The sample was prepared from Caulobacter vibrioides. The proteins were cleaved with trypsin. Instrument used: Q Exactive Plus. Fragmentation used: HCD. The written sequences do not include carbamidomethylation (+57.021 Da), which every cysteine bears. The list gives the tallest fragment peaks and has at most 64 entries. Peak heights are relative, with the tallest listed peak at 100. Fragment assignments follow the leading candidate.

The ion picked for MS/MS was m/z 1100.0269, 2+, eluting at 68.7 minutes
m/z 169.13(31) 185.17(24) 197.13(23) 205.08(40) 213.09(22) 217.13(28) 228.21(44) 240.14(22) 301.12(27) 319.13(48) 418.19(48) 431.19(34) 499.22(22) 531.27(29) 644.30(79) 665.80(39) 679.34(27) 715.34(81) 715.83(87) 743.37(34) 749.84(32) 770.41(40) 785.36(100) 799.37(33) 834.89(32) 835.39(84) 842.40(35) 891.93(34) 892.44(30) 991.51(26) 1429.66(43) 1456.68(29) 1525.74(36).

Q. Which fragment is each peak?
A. 205.08 = y2; 319.13 = y4; 418.19 = y5; 531.27 = y6; 770.41 = y9; 1456.68 = y14; 835.39 = y16^2; 197.13 = b2; 644.30 = b6; 743.37 = b7; 1429.66 = b12; 715.34 = b12^2; 799.37 = b14^2; 834.89 = b15^2; 301.12 = y4-H2O; 169.13 = a2; 213.09 = int(DP); 240.14 = int(PAA); 431.19 = int(PFGE)

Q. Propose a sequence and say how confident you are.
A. VPFGENVFTWHDPAALVGGGE
Probability: 99%
Lower-ranked matches: n/a